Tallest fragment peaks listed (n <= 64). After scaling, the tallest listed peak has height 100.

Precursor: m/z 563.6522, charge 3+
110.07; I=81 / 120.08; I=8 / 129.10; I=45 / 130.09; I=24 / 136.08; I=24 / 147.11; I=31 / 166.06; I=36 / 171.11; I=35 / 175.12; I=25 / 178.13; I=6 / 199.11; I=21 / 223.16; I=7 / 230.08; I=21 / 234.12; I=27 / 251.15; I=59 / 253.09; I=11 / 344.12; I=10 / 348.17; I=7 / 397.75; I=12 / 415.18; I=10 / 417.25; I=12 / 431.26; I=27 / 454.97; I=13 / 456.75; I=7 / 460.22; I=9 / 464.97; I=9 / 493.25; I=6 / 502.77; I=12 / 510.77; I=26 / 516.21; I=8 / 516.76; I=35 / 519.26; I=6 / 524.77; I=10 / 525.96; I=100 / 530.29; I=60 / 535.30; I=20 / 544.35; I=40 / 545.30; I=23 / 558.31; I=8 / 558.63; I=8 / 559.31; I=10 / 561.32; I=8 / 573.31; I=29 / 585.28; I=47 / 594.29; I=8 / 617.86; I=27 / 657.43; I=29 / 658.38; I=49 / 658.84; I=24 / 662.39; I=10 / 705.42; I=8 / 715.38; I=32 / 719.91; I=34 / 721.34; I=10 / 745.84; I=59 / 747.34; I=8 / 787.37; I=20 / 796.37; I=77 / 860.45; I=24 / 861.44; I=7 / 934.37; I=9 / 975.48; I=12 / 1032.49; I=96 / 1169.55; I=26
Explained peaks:
  147.11 y(1) +K
  431.26 y(4) +GNI
  544.35 y(5) +I
  657.43 y(6) +L
  397.75 y(7)++ +H
  719.91 y(13)++
  525.96 y(14)+++ +H
  251.15 b(2) +IH
  516.76 b(9)++
  573.31 b(10)++ +L
  715.38 b(13)++ +IGN
  129.10 y(1)-H2O
  130.09 y(1)-NH3
  348.17 b(3)-NH3
  223.16 a(2)
  110.07 imm(H)
Plausible peptides:
- IHNKN(deam)VSTHLIGNIK (confidence 55%)
- IHN(deam)KNVSTHLIGNIK (confidence 40%)
The fragments leave the site open.
Precursor neutral mass: 1687.935 Da

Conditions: The specimen is from Homo sapiens. The proteins were cleaved with trypsin. Fragmentation used: HCD.